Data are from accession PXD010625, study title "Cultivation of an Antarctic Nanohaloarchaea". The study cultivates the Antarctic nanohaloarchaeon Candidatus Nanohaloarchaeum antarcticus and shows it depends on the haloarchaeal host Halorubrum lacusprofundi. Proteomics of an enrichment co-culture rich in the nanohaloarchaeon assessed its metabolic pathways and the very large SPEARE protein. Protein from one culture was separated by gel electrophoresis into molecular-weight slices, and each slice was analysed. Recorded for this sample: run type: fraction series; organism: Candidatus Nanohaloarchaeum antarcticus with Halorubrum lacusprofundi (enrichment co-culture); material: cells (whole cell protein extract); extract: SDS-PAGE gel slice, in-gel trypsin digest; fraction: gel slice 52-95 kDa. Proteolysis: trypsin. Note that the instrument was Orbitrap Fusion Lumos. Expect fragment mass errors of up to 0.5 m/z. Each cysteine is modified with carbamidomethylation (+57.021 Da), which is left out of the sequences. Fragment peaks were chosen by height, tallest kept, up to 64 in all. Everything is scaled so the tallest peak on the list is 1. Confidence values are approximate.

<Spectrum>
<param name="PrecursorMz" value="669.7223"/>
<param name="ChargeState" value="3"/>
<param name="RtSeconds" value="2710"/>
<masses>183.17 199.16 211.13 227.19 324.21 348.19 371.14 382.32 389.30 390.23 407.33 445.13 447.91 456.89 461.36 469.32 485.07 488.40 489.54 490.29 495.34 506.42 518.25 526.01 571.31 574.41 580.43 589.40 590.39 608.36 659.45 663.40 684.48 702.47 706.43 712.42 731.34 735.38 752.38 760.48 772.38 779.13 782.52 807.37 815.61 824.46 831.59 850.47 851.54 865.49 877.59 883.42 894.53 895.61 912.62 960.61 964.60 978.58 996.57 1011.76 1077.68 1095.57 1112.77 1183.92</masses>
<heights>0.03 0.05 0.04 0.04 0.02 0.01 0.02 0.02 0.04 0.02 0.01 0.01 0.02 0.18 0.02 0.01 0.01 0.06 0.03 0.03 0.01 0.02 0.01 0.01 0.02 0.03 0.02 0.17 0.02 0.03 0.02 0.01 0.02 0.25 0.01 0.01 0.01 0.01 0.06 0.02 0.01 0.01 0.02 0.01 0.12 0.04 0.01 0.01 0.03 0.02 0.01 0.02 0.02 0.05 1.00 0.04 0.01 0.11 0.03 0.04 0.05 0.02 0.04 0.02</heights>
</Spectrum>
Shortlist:
1. LLYAFSEATVPLLTVITR [highly likely, 90%]
2. LLYAYAEATVPLLTVITR [less likely, 5%]
More than one peptide fits the precursor and some of the fragments.
Molecular formula: C95H155N21O26
Calculated mass: 2006.1452 Da
Backbone bonds with an ion: 11 of 17
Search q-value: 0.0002
Neutral mass: 2006.145 Da
Residues the ladder does not order: Y3-F5, S6-E7, I16-R18
Peak labels (top candidate):
- a2, 199.16
- b2, 227.19
- y3, 389.30
- y8²⁺, 456.89
- y4, 488.40
- y9²⁺, 506.42
- a5, 580.43
- y5, 589.40
- b5, 608.36
- y6, 702.47
- y7, 815.61
- b7, 824.46
- y8, 912.62
- b9-H2O, 978.58
- b9, 996.57
- y9, 1011.76
- b10-H2O, 1077.68
- y10, 1112.77
- y11, 1183.92